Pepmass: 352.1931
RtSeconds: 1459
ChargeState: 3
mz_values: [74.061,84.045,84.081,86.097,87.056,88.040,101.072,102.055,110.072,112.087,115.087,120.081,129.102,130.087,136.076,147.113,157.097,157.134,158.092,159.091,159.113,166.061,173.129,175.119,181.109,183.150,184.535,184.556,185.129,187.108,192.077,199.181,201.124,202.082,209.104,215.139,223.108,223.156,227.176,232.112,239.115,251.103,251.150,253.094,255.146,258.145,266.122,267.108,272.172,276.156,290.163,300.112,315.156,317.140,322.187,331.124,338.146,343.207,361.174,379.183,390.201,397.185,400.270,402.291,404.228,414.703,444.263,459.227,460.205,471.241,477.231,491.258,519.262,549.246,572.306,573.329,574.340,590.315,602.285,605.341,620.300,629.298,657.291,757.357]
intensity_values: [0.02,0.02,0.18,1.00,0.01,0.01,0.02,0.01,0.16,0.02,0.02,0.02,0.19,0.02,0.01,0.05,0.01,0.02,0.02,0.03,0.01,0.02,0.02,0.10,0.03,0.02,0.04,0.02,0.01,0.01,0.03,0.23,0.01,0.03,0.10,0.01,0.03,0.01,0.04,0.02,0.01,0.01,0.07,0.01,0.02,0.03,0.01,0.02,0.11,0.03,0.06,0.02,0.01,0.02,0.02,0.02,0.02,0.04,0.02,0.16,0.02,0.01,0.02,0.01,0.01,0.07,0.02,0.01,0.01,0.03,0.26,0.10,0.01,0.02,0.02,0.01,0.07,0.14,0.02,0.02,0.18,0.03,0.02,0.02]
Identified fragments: immonium L/I (86.097); a2+ (199.181); y5+ (620.300); immonium H (110.072); y6++ (379.183); y4+ (491.258); y1+ (175.119); int. AH (209.104); y7++ (414.703); b2+ (227.176); y8++ (471.241); int. AH-CO (181.109); int. LAH (322.187); immonium E-H2O (84.045); y6+ (757.357); immonium Q (101.072); int. HE (267.108); immonium R-NH3 (112.087); int. LA-CO (157.134); y5-H2O+ (602.285); int. AHE (338.146); immonium T (74.061); y1-NH3+ (158.092); y3+ (404.228); immonium E (102.055); int. LA (185.129); int. HE-CO (239.115)
Leading candidate: LLAHESTQR (secure)
Molecular formula: C44H75N15O15 | Calculated mass: 1053.5567 Da | Precursor mass error: +0.7 ppm | Cleavages seen: 7 of 8 | Protein: Cadherin EGF LAG seven-pass G-type receptor 2 (CELSR2, Q9HCU4) | Neutral mass: 1053.557 Da | Order taken from the database: T7-Q8

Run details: Derived from Homo sapiens. The sample: material: high-grade serous ovarian tumour tissue; clinical group: high-grade serous ovarian cancer. Enzyme: trypsin. Fragmented by HCD.